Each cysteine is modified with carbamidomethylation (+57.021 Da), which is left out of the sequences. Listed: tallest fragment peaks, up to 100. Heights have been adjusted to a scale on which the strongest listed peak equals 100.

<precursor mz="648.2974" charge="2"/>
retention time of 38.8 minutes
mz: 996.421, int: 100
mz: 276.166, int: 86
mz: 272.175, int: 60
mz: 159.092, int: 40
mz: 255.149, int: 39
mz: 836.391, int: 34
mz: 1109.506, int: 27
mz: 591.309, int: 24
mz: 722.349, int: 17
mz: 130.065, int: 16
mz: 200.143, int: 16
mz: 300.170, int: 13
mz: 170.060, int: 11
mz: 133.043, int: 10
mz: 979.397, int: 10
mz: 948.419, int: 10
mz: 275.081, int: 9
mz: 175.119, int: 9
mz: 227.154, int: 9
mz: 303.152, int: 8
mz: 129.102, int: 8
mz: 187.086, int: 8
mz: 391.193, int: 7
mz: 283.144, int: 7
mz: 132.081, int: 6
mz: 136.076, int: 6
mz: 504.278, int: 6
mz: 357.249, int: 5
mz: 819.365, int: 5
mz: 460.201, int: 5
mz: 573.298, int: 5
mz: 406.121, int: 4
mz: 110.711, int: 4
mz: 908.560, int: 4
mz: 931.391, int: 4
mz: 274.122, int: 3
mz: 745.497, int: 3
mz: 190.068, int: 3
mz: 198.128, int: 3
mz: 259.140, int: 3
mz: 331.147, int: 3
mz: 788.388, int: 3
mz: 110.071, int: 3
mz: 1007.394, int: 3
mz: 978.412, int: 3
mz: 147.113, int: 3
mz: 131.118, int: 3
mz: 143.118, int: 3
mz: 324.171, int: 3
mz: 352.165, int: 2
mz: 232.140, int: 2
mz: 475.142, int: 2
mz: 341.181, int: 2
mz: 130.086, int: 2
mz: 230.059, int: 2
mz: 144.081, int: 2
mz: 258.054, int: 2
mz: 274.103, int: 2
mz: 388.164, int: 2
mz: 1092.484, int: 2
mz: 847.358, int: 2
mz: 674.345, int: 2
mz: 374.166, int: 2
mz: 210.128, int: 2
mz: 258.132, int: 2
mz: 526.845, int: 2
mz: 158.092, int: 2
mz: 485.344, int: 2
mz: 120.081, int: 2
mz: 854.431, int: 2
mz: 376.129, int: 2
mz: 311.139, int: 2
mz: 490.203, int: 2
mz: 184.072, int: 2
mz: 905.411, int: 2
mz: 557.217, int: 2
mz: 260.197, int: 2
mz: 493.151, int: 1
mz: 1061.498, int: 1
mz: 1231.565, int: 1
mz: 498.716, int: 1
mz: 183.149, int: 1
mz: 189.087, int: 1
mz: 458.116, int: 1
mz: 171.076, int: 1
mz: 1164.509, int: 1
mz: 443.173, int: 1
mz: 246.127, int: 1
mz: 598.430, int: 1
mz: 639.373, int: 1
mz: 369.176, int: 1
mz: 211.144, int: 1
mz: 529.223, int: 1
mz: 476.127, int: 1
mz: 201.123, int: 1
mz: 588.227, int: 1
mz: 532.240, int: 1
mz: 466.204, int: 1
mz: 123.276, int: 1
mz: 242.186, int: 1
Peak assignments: 175.119 is y1 +R, 276.166 is y2 +T, 391.193 is y3 +D, 504.278 is y4 +I, 591.309 is y5 +S, 722.349 is y6 +M, 836.391 is y7 +N, 996.421 is y8 +C, 498.716 is y8++, 1109.506 is y9 +L, 300.170 is b2 +WL, 460.201 is b3 +C, 158.092 is y1-NH3, 259.140 is y2-NH3, 374.166 is y3-NH3, 573.298 is y5-H2O, 819.365 is y7-NH3, 978.412 is y8-H2O, 979.397 is y8-NH3, 490.203 is y8-NH3++, 1092.484 is y9-NH3, 557.217 is b4-NH3, 272.175 is a2, 201.123 is internal SI, 246.127 is internal LC-CO, 274.122 is internal LC, 275.081 is internal CN, 388.164 is internal LCN, 406.121 is internal CNM, 493.151 is internal CNMS, 133.043 is imm(C(cam)), 159.092 is imm(W)
Best hit: WLCNMSIDTR
P(correct): 0.99
Modifications: only the fixed ones; Molecular formula: C54H86N16O17S2; Calculated mass: 1294.5798 Da; Precursor error: +0.3 ppm; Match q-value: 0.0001; Protein: Protein unc-45 homolog B (UNC45B, Q8IWX7); Position in protein: 517-526; Taxon: Homo sapiens; Residues the ladder does not order: none

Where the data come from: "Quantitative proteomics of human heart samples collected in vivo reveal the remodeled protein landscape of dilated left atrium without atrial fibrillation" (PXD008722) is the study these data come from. Sample species: Homo sapiens. The sample: material: right atrium biopsy; clinical group: mitral valve regurgitation; fraction: 5. Enzyme: trypsin. MS2 spectra: HCD, acquired on Q Exactive.